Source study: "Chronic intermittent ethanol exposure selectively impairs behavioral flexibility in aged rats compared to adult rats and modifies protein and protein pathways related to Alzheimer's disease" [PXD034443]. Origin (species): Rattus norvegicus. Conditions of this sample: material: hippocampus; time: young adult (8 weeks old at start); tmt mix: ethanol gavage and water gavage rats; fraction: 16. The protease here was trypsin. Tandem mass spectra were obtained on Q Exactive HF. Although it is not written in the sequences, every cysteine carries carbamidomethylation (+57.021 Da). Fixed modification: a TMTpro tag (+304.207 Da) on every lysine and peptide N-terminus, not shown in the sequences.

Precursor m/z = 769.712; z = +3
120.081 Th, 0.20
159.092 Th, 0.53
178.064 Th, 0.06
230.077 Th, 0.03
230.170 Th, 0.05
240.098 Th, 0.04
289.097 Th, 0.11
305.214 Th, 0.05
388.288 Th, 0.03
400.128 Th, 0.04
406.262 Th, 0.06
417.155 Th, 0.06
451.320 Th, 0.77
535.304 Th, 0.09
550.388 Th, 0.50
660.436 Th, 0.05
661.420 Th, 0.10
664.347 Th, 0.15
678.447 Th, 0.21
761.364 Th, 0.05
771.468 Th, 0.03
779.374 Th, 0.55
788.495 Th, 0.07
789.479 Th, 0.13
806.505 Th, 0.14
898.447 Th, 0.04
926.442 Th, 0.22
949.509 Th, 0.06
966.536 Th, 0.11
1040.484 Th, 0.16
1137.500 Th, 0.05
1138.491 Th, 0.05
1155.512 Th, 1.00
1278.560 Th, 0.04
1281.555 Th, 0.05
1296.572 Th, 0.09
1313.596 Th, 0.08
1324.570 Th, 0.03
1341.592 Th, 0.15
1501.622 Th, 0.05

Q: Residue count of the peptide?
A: Number of residues: 13.

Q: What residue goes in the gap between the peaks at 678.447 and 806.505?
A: The match is glutamine (Q): gap 128.058, residue mass 128.059.

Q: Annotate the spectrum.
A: 120.081 -> F immonium; 159.092 -> W immonium; 230.077 -> int. ND; 289.097 -> int. CQ; 305.214 -> whole tag; 406.262 -> b1; 417.155 -> int. CQQ; 451.320 -> y1; 535.304 -> b2; 550.388 -> y2; 660.436 -> y3-H2O; 661.420 -> y3-NH3; 664.347 -> b3; 678.447 -> y3; 761.364 -> b4-H2O; 779.374 -> b4; 788.495 -> y4-H2O; 789.479 -> y4-NH3; 806.505 -> y4; 898.447 -> a5; 926.442 -> b5; 949.509 -> y5-NH3; 966.536 -> y5; 1040.484 -> b6; 1137.500 -> b7-H2O; 1138.491 -> b7-NH3; 1155.512 -> b7; 1313.596 -> a8; 1324.570 -> b8-NH3; 1341.592 -> b8; 1501.622 -> b9

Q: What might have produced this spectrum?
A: TEEDFNDWCQQVK
Confidence: 99%
Alternative assignments: nothing close

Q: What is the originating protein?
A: Cysteine protease ATG4B (Atg4b, A0A0G2QC33), residues 325 to 337.

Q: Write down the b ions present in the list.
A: b1, b2, b3, b4, b5, b6, b7, b8 and b9.

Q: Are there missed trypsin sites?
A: Zero missed sites.